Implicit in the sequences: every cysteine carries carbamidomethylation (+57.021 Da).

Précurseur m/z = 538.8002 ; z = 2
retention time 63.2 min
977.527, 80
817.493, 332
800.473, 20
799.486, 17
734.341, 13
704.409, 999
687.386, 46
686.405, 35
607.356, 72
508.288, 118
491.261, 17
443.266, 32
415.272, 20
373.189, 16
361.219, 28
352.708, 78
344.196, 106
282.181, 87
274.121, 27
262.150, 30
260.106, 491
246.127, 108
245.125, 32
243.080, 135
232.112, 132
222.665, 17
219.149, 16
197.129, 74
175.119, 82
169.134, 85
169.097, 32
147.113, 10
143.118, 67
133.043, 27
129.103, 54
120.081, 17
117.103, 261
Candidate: VCLPVFVSR [99%]
PTMs: only the fixed ones; Elemental formula: C49H81N13O12S; Mass error: +0.9 ppm; Intensity explained: 81%; Bonds covered: 8 of 8; Protein: Ester hydrolase C11orf54 (C11orf54, Q9H0W9); Protein positions: 248-256; Observed mass: 1075.586 Da; Residues the ladder does not order: none
Interpreted peaks: 120.08 Imm-F; 133.04 Imm-C(cam); 169.13 internal-PV-CO; 175.12 y1; 197.13 internal-PV; 232.11 a2; 245.13 y2-NH3; 246.13 internal-CL-CO; 260.11 b2; 262.15 y2; 274.12 internal-CL; 344.20 y3-NH3; 352.71 y6^2+; 361.22 y3; 373.19 b3; 443.27 internal-PVFV; 491.26 y4-NH3; 508.29 y4; 607.36 y5; 686.41 y6-H2O; 687.39 y6-NH3; 704.41 y6; 799.49 y7-H2O; 800.47 y7-NH3; 817.49 y7; 977.53 y8

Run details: Species of origin: Homo sapiens. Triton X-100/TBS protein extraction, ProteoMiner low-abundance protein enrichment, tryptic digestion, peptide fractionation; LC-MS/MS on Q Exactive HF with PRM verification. Fragmentation method: HCD.